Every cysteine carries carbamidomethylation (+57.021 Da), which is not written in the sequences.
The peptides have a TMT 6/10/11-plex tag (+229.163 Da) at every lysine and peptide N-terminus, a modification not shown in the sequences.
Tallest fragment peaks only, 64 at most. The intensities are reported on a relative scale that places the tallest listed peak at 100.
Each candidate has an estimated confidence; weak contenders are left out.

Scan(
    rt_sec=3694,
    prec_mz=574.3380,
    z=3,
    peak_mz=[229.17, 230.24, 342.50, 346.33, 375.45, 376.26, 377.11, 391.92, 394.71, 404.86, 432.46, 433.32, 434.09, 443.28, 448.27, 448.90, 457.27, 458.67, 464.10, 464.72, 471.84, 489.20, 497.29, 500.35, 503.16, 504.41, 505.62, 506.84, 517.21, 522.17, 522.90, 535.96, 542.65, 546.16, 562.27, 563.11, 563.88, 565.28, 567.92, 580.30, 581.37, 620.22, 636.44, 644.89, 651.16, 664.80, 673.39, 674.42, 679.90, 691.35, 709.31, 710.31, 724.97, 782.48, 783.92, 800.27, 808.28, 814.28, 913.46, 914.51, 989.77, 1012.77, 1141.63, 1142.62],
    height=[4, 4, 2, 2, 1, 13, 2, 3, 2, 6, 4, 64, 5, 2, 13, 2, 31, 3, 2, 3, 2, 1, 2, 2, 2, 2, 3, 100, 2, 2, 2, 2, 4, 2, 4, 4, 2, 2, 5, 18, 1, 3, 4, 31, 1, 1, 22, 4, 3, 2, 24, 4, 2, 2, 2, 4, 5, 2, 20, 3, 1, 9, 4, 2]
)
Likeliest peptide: QLQNSLVEFGK
Confidence in the match: 99%
Modified residues: only the fixed ones
Molecular formula: C72[13C]8H131N17[15N]2O22
Calculated monoisotopic mass: 1719.9925 Da
Precursor error: -0.2 ppm
Matched intensity: 78%
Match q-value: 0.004
Species: Mus musculus
Neutral mass: 1719.992 Da
Order not shown by the fragments: Q1-S5
Peak identities: 376.26 -> y1 | 377.11 -> y1 isotope | 404.86 -> y5++ | 433.32 -> y2 | 443.28 -> a2 | 448.27 -> b6-H2O++ | 457.27 -> b6++ | 506.84 -> b7++ | 580.30 -> y3 | 581.37 -> y3 isotope | 644.89 -> b9++ | 673.39 -> b10++ or y10-H2O++ | 691.35 -> y4-H2O | 709.31 -> y4 | 710.31 -> y4 isotope | 800.27 -> b5 | 808.28 -> y5 | 913.46 -> b6 | 914.51 -> b6 isotope | 1012.77 -> b7 | 1141.63 -> b8 | 1142.62 -> b8 isotope

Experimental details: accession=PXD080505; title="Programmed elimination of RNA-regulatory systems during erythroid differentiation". Species listed for the study: Homo sapiens and Mus musculus. Recorded for this sample: material: sorted blood reticulocytes; method: TMT multiplexed, SPS-MS3 with FAIMS; fraction: BPRP fraction 11. Peptides were produced with trypsin as the protease. Spectra were acquired by CID fragmentation. The fragment scans are low resolution (about ±0.5 m/z).